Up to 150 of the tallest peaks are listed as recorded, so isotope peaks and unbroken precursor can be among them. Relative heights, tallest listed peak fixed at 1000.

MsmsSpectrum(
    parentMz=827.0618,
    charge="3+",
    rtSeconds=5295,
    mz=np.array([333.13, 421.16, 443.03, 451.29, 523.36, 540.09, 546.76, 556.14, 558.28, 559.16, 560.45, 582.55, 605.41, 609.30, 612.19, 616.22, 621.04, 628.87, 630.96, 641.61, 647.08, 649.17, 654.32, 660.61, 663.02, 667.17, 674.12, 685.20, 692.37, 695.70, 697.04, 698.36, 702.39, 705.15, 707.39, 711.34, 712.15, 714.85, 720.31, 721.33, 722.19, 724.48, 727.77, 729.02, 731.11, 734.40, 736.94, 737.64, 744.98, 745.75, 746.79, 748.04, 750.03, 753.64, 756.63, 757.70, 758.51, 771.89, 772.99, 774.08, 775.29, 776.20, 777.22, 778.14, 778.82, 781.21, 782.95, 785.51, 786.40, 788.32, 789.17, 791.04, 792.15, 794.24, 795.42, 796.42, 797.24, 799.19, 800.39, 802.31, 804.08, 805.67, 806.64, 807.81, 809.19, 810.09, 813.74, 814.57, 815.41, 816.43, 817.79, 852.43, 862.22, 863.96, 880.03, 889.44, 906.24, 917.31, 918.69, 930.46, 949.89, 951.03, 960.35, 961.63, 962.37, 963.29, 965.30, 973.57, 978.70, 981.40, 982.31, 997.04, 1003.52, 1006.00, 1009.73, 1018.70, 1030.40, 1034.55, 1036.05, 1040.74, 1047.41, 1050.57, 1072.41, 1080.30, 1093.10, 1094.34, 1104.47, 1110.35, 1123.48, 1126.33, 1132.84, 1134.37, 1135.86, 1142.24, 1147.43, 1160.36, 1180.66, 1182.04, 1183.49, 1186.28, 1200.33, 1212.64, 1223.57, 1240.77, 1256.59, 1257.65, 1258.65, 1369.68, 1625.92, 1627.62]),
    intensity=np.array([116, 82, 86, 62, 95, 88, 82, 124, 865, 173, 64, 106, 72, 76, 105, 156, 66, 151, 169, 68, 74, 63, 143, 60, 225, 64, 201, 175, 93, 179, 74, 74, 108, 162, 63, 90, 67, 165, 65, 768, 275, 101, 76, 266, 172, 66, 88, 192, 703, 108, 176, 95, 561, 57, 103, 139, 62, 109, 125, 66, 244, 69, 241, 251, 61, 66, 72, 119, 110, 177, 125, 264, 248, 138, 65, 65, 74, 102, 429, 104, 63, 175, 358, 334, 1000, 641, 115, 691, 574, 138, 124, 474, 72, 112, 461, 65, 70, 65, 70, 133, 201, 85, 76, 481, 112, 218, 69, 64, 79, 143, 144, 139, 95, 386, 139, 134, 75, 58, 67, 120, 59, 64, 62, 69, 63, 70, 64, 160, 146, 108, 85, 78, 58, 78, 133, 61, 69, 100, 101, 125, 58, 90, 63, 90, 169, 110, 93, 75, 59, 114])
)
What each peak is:
m/z 333.13: y3
m/z 558.28: y5
m/z 721.33: y6
m/z 852.43: y7
m/z 981.40: y8
m/z 1110.35: y9
m/z 1223.57: y10
m/z 612.19: y10^2
m/z 705.15: y12^2
m/z 949.89: y16^2
m/z 1006.00: y17^2
m/z 582.55: b5
m/z 711.34: b6
m/z 1256.59: b11
m/z 628.87: b11^2
m/z 1369.68: b12
m/z 750.03: b13^2
m/z 1627.62: b14
m/z 814.57: b14^2
m/z 880.03: b15^2
m/z 961.63: b16^2
m/z 451.29: b4-H2O
m/z 559.16: y5 iso1
m/z 722.19: y6 iso1
m/z 1257.65: b11 iso1
Top hit: ELLLLENDMNALEEMYPQGEK (99%)
Chemical formula: C107H171N25O38S2 | Theoretical neutral mass: 2478.1658 Da | Share of listed intensity explained: 30% | Backbone bonds with an ion: 11 of 20 | Measured neutral mass: 2478.164 Da

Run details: The proteins were cleaved with trypsin. Ion dissociation was performed by CID. Low-resolution MS/MS; allow 0.5 m/z on fragment masses.